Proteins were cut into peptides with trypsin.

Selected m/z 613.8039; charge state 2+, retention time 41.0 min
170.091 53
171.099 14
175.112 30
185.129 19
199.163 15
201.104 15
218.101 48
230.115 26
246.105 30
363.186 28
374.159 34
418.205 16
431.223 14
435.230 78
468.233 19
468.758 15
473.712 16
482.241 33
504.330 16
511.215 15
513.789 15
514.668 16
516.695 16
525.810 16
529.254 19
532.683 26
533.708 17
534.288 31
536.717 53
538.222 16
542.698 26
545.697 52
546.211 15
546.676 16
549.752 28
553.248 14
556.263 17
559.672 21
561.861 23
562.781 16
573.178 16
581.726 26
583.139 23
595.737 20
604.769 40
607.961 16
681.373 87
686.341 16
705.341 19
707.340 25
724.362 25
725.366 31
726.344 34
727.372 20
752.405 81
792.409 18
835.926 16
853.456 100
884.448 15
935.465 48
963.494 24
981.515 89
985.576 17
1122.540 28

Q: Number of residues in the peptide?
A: It contains 10 residues.

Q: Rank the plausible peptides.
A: NMQTAFVPYR
Probability: 0.99
Not ruled out: none

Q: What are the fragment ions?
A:
418.21 y3-NH3+
435.23 y3+
681.37 y5+
752.41 y6+
853.46 y7+
963.49 y8-H2O+
981.52 y8+